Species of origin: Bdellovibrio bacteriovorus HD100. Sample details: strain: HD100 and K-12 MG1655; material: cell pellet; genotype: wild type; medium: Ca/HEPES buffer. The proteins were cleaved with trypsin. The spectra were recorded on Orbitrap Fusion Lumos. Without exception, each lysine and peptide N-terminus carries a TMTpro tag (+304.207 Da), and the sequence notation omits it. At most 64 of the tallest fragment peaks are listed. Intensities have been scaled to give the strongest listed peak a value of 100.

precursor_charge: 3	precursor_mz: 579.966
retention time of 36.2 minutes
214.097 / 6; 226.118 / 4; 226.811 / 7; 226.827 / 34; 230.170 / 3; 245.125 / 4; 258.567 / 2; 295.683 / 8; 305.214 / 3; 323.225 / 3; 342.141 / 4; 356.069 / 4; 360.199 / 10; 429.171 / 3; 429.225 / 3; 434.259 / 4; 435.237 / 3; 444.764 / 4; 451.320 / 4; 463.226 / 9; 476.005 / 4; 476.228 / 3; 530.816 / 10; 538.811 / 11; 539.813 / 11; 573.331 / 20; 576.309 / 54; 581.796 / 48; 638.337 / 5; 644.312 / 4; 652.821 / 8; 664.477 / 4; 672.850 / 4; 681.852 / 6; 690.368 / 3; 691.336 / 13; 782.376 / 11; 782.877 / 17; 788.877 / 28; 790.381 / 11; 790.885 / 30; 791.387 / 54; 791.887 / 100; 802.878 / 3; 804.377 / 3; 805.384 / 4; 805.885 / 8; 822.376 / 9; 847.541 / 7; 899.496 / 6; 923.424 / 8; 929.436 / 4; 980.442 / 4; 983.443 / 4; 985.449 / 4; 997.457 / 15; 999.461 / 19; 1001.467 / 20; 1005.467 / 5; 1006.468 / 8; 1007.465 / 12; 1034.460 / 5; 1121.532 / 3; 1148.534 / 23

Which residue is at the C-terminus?
That is arginine (R).

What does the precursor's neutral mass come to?
With 1.00728 as the proton mass, (m/z − 1.00728) × 3 = 1736.876 Da.

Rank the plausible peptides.
ERPQTMDISNSR
Estimated confidence: near certain

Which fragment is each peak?
463.23 y4, 576.31 y5, 691.34 y6, 822.38 y7, 923.42 y8, 1148.53 y10, 652.82 y11 2+, 434.26 b1, 295.68 b2 2+, 581.80 b7 2+, 638.34 b8 2+, 681.85 b9 2+, 245.13 y2-NH3, 1034.46 y9-NH3, 644.31 y11-NH3 2+, 573.33 b2-NH3, 899.50 b5-NH3, 672.85 b9-H2O 2+, 305.21 intact tag

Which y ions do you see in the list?
y4, y5, y6, y7, y8, y10 and y11.

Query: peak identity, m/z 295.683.
The peak at m/z 295.683 comes from b2 2+, that is, the first 2 residues (ER), charge 2+.

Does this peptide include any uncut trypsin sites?
Missed sites: 0.